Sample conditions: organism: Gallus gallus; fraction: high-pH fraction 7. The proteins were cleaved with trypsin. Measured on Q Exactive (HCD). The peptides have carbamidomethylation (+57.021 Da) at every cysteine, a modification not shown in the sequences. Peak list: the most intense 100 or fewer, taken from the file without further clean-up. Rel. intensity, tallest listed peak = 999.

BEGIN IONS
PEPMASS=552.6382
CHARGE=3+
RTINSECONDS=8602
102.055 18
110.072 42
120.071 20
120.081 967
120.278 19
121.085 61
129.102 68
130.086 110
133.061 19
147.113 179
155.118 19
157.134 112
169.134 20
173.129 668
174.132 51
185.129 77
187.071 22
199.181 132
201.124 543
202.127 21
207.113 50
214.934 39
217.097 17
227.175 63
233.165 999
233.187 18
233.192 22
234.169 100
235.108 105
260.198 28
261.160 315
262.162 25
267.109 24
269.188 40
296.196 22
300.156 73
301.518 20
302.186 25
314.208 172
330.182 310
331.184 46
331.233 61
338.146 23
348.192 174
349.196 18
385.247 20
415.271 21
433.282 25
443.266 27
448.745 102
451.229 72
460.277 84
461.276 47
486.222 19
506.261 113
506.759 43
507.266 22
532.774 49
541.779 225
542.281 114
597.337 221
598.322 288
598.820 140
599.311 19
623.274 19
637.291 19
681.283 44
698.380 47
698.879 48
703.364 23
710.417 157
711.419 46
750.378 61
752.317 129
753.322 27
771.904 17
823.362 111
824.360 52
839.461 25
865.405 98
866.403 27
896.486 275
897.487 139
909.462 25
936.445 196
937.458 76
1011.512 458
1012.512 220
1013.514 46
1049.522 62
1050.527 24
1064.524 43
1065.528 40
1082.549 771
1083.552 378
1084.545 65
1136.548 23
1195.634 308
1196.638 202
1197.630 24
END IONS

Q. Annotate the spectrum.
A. 102.055: imm. E | 110.072: imm. H | 120.081: imm. F | 121.085: imm. F+i | 129.102: y1-18 | 130.086: y1-17 | 147.113: y1 | 157.134: internal IA-28 | 173.129: internal SI-28 | 174.132: internal SI-28+i | 185.129: internal IA | 187.071: internal AD | 199.181: internal II-28 | 201.124: internal SI | 202.127: internal SI+i | 207.113: internal FS-28 | 217.097: internal FS-18 | 227.175: internal II | 233.165: a2 | 234.169: a2+i | 235.108: internal FS | 260.198: y2 | 261.160: b2 | 262.162: b2+i | 267.109: internal HE | 300.156: internal IAD | 314.208: y3-17 | 330.182: b3-18 | 331.184: b3-18+i | 331.233: y3 | 338.146: internal HEA | 348.192: b3 | 349.196: b3+i | 385.247: internal SIIA | 443.266: b4-18 | 448.745: y8(2+) | 451.229: internal IHEA | 460.277: y4 | 461.276: internal FSII | 506.261: y9(2+) | 506.759: y9(2+)+i | 532.774: y10-18(2+) | 541.779: y10(2+) | 542.281: y10(2+)+i | 597.337: y5 | 598.322: y11(2+) | 598.820: y11(2+)+i | 698.380: y13(2+) | 698.879: y13(2+)+i | 710.417: y6 | 711.419: y6+i | 839.461: y7 | 896.486: y8 | 897.487: y8+i | 1011.512: y9 | 1012.512: y9+i | 1013.514: y9+2i | 1082.549: y10 | 1083.552: y10+i | 1195.634: y11 | 1196.638: y11+i

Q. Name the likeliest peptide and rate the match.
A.
  IFSIIADGEIHEAIK (prob. 99%)

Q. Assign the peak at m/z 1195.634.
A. What appears at m/z 1195.634 is y11, namely the last 11 residues (IADGEIHEAIK), charge 1+.

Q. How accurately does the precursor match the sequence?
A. The theoretical m/z is 552.6383, which gives an error of -0.2 ppm.

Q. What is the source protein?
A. Importin-5 (IPO5, A0A8V0XP15, Gallus gallus), residues 1100 to 1114.